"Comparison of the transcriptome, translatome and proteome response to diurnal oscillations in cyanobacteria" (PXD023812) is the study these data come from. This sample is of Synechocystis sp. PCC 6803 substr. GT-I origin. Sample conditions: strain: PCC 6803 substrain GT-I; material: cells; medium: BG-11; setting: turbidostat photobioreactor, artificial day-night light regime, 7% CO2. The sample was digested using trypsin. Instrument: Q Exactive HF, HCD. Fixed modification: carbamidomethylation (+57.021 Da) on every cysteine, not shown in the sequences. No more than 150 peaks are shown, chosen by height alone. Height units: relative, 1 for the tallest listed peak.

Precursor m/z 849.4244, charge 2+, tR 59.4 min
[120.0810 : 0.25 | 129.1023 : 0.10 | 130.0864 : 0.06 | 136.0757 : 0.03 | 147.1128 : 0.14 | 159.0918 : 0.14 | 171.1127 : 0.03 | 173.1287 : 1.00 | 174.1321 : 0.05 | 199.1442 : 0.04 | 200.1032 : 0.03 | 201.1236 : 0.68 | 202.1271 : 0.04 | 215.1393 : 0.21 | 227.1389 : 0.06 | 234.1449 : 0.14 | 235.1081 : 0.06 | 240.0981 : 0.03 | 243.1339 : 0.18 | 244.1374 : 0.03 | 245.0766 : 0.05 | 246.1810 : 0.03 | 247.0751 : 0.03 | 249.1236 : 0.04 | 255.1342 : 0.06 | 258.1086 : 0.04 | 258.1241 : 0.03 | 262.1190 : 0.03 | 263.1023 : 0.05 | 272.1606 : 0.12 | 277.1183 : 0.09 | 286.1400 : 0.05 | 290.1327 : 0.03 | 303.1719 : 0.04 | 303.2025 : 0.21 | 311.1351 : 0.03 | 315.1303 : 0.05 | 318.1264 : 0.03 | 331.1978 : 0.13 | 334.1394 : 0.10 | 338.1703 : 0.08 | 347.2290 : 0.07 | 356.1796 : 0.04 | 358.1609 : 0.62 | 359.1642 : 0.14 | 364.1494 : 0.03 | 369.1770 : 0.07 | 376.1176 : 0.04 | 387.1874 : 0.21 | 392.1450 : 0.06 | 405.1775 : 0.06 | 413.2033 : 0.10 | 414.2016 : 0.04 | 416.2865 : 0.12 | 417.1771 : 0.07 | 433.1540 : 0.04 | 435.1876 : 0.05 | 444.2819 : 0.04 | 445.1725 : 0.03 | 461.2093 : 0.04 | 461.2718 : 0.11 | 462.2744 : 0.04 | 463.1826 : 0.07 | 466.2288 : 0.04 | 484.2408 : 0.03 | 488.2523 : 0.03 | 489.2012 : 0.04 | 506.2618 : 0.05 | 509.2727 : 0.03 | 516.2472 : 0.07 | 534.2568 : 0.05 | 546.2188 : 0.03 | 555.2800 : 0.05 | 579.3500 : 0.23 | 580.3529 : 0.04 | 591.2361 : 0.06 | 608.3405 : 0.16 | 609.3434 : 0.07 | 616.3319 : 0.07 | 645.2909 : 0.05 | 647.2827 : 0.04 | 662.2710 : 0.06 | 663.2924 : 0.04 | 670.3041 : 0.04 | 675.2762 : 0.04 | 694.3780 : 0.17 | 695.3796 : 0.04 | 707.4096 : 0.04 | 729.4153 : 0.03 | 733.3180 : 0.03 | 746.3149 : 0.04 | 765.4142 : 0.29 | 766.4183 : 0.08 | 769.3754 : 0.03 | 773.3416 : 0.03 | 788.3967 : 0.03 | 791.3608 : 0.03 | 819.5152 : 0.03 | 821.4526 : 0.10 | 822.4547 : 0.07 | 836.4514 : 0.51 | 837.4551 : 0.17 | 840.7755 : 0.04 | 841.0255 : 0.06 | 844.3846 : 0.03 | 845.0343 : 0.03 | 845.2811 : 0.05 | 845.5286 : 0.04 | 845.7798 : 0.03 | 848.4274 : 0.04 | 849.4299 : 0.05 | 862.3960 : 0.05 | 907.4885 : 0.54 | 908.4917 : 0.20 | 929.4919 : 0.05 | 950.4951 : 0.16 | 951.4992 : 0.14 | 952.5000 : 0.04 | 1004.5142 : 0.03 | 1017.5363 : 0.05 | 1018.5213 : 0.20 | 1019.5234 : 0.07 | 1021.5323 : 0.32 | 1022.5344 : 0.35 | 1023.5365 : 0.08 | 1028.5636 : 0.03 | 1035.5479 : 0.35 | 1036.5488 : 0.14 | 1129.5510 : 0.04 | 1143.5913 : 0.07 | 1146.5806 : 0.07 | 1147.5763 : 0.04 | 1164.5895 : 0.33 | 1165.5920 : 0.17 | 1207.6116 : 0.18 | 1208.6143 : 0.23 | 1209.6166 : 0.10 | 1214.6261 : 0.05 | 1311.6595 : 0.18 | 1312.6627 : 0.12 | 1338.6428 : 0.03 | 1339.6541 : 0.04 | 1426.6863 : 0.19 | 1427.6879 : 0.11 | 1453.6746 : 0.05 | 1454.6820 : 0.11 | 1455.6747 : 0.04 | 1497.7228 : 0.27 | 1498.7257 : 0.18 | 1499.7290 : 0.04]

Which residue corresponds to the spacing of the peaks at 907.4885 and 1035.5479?
The spacing comes out at 128.0594. That corresponds to glutamine (Q), residue mass 128.0586.

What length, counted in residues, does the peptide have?
Number of residues: 16.

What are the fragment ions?
147.11: y1+
246.18: y2+
303.20: y3+
416.29: y4+
579.35: y5+
694.38: y6+
765.41: y7+
836.45: y8+
907.49: y9+
1035.55: y10+
1164.59: y11+
1311.66: y12+
1426.69: y13+
1497.72: y14+
201.12: b2+
272.16: b3+
387.19: b4+
534.26: b5+
663.29: b6+
791.36: b7+
862.40: b8+
129.10: y1-H2O+
130.09: y1-NH3+
1017.54: y10-H2O+
1018.52: y10-NH3+
509.27: y10-H2O++
1146.58: y11-H2O+
369.18: b4-H2O+
516.25: b5-H2O+
645.29: b6-H2O+
773.34: b7-H2O+
844.38: b8-H2O+
173.13: a2+
506.26: a5+
171.11: internal-VA
200.10: internal-QA
235.11: internal-DF-CO
240.10: internal-EQ-H2O
249.12: internal-FE-CO
258.11: internal-EQ
263.10: internal-DF
277.12: internal-FE
286.14: internal-VAD
334.14: internal-ADF
392.15: internal-DFE
405.18: internal-FEQ
463.18: internal-ADFE
120.08: immonium F
136.08: immonium Y
174.13: a2+ 13C
202.13: b2+ 13C
580.35: y5+ 13C
695.38: y6+ 13C
766.42: y7+ 13C
837.46: y8+ 13C
908.49: y9+ 13C
1019.52: y10-NH3+ 13C
1036.55: y10+ 13C
1147.58: y11-H2O+ 13C
1165.59: y11+ 13C
1312.66: y12+ 13C
1427.69: y13+ 13C
1498.73: y14+ 13C
1499.73: y14+ 13C2

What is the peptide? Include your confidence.
TVADFEQAAADYLGVK (99%)

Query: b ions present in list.
b2, b3, b4, b5, b6, b7 and b8.

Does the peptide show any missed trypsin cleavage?
None present.

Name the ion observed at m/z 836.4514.
At m/z 836.4514 the ion is y8+, which denotes the last 8 residues (AADYLGVK), charge 1+.

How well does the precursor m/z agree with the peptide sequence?
That is an error of +2.0 ppm, since the calculated m/z is 849.4227.